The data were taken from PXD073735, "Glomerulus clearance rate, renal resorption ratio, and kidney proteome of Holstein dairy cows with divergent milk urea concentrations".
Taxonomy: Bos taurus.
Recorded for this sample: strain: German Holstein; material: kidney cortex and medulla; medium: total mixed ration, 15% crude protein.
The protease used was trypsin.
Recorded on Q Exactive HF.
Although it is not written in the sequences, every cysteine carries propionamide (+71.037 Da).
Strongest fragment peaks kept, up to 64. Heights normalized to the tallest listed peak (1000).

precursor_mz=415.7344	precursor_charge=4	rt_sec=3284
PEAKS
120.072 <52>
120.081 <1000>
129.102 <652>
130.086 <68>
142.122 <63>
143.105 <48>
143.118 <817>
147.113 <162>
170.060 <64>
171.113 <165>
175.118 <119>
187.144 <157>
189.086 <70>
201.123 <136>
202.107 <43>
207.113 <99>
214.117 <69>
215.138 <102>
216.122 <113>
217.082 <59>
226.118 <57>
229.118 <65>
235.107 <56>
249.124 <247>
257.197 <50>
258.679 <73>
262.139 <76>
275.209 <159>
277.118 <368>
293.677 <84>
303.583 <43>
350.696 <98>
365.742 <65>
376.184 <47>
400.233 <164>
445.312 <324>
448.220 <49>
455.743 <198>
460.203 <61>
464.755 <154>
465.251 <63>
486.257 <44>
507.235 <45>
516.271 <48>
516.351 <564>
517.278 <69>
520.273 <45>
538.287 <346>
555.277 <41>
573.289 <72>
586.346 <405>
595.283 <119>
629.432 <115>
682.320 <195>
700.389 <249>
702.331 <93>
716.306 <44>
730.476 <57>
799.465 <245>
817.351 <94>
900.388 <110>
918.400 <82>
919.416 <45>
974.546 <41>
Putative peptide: LTDKDIEDTLAGIKK
Assignment confidence: 99%
Mods: none
Theoretical neutral mass: 1658.9091 Da
Precursor error: -0.3 ppm
Intensity explained: 29%
Bond coverage: 9 of 14
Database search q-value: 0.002
Order taken from the database: L1-T2, D3-D5, E7-D8, G12-I13
Annotated peaks:
- 147.11: y1+
- 275.21: y2+
- 445.31: y4+
- 516.35: y5+
- 258.68: y5++
- 629.43: y6+
- 730.48: y7+
- 365.74: y7++
- 974.55: y9+
- 215.14: b2+
- 573.29: b5+
- 129.10: y1-H2O+
- 130.09: y1-NH3+
- 257.20: y2-H2O+
- 555.28: b5-H2O+
- 507.24: b9-H2O++
- 187.14: a2+
- 460.20: internal TDKD
- 486.26: internal KDIE